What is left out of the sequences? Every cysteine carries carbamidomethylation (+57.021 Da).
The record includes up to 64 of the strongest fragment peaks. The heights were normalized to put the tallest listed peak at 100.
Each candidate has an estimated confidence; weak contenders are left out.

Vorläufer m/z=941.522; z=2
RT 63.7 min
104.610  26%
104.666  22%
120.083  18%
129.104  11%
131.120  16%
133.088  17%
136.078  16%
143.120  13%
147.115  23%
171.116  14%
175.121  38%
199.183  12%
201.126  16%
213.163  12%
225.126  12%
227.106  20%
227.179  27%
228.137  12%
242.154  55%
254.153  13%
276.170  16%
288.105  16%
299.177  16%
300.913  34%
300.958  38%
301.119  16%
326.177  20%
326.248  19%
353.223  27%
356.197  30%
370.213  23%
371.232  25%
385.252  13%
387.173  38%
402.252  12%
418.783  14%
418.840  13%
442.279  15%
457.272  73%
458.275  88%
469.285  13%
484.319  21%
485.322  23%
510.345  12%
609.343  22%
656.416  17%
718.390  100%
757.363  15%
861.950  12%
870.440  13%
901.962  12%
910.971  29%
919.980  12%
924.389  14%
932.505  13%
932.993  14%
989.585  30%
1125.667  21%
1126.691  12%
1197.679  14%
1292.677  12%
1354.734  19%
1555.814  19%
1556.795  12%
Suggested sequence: M(+15.99)S(-18.01)VVINDLNEIITGPLR
Certainty: 35%
Measured neutral mass: 1881.029 Da
Fragment assignments: y1 = 175.121; y10 = 1125.667; y12 = 1354.734; y6 = 656.416; b7 = 757.363; y4 = 442.279; p-NH3²⁺ = 932.993; b8 = 870.440; p-H2O²⁺ = 932.505; y3 = 385.252

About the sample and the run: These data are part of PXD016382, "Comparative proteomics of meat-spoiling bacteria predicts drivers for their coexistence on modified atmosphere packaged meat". The sample: material: bacterial cells; medium: meat simulation medium; time: exponential growth phase. Proteolysis: trypsin. Precursors were fragmented using HCD; instrument: Q Exactive HF-X.